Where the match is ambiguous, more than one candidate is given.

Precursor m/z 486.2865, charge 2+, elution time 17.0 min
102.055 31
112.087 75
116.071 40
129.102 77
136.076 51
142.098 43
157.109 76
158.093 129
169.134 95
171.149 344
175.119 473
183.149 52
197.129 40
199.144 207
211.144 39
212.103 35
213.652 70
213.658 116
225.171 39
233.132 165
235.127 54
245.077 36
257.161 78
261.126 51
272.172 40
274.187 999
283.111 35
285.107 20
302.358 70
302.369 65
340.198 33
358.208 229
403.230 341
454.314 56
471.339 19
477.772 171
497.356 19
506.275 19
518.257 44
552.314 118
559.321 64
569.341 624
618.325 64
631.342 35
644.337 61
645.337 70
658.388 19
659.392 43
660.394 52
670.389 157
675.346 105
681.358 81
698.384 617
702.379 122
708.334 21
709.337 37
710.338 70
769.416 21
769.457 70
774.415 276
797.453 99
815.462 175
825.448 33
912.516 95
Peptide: RLAIDEVR (99%)
Mods: none; Molecular formula: C41H74N14O13; Monoisotopic mass: 970.5560 Da; Precursor mass error: +2.5 ppm; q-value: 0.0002; Order not shown by the fragments: none
Interpreted peaks: y1 175.119, y2 274.187, y3 403.230, y4 518.257, y5 631.342, y6 702.379, y7 815.462, b4 454.314, b5 569.341, b6 698.384, b7 797.453, y1-H2O 157.109, y1-NH3 158.093, y2-NH3 257.161, b5-NH3 552.314, b6-NH3 681.358, a6 670.389, a7 769.457, precursor-NH3(2+) 477.772, int(DE) 245.077, Imm-E 102.055, Imm-R-NH3 112.087

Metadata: Sample from Legionella pneumophila. The study asks how transmembrane-domain effectors of Legionella pneumophila are secreted by the type IVb (Dot/Icm) secretion system. Bacterial crude membranes were separated on a sucrose density gradient into 12 fractions, and fractions were analysed by in-gel digestion and LC-MS/MS to profile effector localisation. Some inner membrane samples were urea-extracted before analysis. The proteins were cleaved with trypsin. The fragmentation method was HCD, and the measurements were made on Q Exactive.